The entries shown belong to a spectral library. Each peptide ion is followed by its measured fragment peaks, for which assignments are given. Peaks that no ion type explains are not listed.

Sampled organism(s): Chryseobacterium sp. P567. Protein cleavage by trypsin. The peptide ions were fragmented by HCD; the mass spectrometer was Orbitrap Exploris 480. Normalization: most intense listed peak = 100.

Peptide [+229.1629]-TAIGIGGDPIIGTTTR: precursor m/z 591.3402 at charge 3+
m=115.050 i=5 internal GG
m=143.118 i=7 internal IG-28
m=158.092 i=6 y1-17
m=171.113 i=6 internal IG
m=175.119 i=15 y1
m=183.149 i=50 internal PI-28
m=211.144 i=22 internal PI
m=228.134 i=5 internal GIG
m=230.077 i=12 internal GGD
m=230.170 i=6 intact tag
m=259.140 i=5 y2-17
m=327.131 i=3 internal GGDP
m=331.218 i=9 b1
m=343.162 i=4 internal IGGD
m=360.188 i=3 y3-17
m=374.261 i=4 a2
m=377.215 i=3 y3
m=402.255 i=28 b2
m=429.756 i=7 y8(2+)
m=478.262 i=8 y4
m=487.344 i=7 a3
m=515.339 i=29 b3
m=517.273 i=6 y5-18
m=518.256 i=3 y5-17
m=535.283 i=70 y5
m=572.361 i=100 b4
m=630.357 i=7 y6-18
m=631.342 i=4 y6-17
m=648.367 i=93 y6
m=657.450 i=9 a5
m=685.445 i=28 b5
m=742.465 i=8 b6
m=761.452 i=22 y7
m=799.487 i=11 b7
m=840.493 i=4 y8-18
m=858.503 i=55 y8
m=914.514 i=81 b8
m=1087.575 i=6 y11
m=1124.648 i=4 b10
Match probability: 0.99

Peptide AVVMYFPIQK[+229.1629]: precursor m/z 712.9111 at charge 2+
m=120.081 i=22 imm F
m=136.076 i=27 imm Y
m=143.118 i=36 a2
m=171.113 i=69 b2
m=183.149 i=34 internal PI-28
m=203.121 i=15 internal VM-28
m=211.144 i=56 internal PI
m=230.170 i=50 intact tag
m=231.116 i=25 internal VM
m=267.116 i=18 internal MY-28
m=270.181 i=100 b3
m=283.144 i=10 internal YF-28
m=295.111 i=21 internal MY
m=311.139 i=9 internal YF
m=339.202 i=6 internal PIQ
m=376.275 i=64 y1
m=394.179 i=15 internal VMY
m=401.221 i=17 b4
m=431.273 i=8 y5(2+)
m=442.180 i=11 internal MYF
m=487.307 i=12 y2-17
m=504.334 i=85 y2
m=617.417 i=30 y3
m=697.443 i=5 y4-17
m=861.537 i=73 y5
m=1024.600 i=28 y6
m=1155.643 i=12 y7
Match probability: 0.99

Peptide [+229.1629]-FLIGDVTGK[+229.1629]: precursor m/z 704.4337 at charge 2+
m=120.081 i=7 imm F
m=230.170 i=100 intact tag
m=349.244 i=22 a1
m=376.277 i=20 y1
m=377.239 i=64 b1
m=433.297 i=24 y2
m=462.328 i=15 a2
m=490.323 i=73 b2
m=534.345 i=30 y3
m=575.412 i=7 a3
m=603.407 i=35 b3
m=633.413 i=48 y4
m=660.431 i=7 b4
m=695.429 i=6 precursor-18(2+)
m=748.440 i=11 y5
m=775.454 i=55 b5
m=787.445 i=3 y6-18
m=805.461 i=65 y6
m=846.524 i=3 a6
m=874.521 i=16 b6
m=918.544 i=41 y7
m=975.573 i=7 b7
m=1031.629 i=32 y8
Match probability: 0.99

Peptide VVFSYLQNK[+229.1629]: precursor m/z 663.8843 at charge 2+
m=120.081 i=49 imm F
m=136.076 i=60 imm Y
m=171.149 i=74 a2
m=199.144 i=71 b2
m=207.113 i=6 internal FS-28
m=217.097 i=5 internal FS-18
m=219.149 i=4 internal VF-28
m=223.108 i=11 internal SY-28
m=230.170 i=38 intact tag
m=235.108 i=14 internal FS
m=242.150 i=6 internal LQ
m=247.144 i=6 internal VF
m=249.160 i=10 internal YL-28
m=251.103 i=11 internal SY
m=277.155 i=5 internal YL
m=316.165 i=11 internal VFS-18
m=334.175 i=5 internal VFS
m=346.176 i=2 internal SYL-18
m=346.212 i=10 b3
m=357.721 i=3 y4-17(2+)
m=364.186 i=7 internal SYL
m=376.276 i=39 y1
m=380.160 i=28 internal FSY-18
m=398.171 i=11 internal FSY
m=415.234 i=13 b4-18
m=433.244 i=6 b4
m=473.292 i=9 y2-17
m=490.318 i=90 y2
m=497.239 i=3 internal VFSY
m=511.256 i=4 internal FSYL
m=578.296 i=3 b5-18
m=600.367 i=9 y3-18
m=601.350 i=37 y3-17
m=618.377 i=100 y3
m=714.434 i=8 y4-17
m=731.460 i=82 y4
m=877.496 i=5 y5-17
m=894.523 i=30 y5
m=963.541 i=3 y6-18
m=964.530 i=6 y6-17
m=981.555 i=39 y6
m=1111.600 i=4 y7-17
m=1128.624 i=24 y7
Match probability: 0.99

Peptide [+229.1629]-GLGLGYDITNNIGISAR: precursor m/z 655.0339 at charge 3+
m=136.076 i=54 imm Y
m=158.092 i=7 y1-17
m=173.129 i=7 internal IS-28
m=175.119 i=25 y1
m=193.097 i=9 internal GY-28
m=201.124 i=12 internal IS
m=215.139 i=5 internal IT
m=221.092 i=7 internal GY
m=230.170 i=32 intact tag
m=246.156 i=5 y2
m=279.097 i=9 internal YD
m=285.156 i=5 internal NIG
m=333.189 i=6 y3
m=336.119 i=11 internal GYD
m=400.276 i=9 b2
m=457.298 i=22 b3
m=570.381 i=30 b4
m=627.404 i=60 b5
m=762.471 i=7 a6
m=790.466 i=13 b6
m=827.440 i=5 y8-17
m=844.463 i=29 y8
m=905.492 i=100 b7
m=928.484 i=5 y9-17
m=945.511 i=30 y9
m=1018.577 i=9 b8
Match probability: 0.99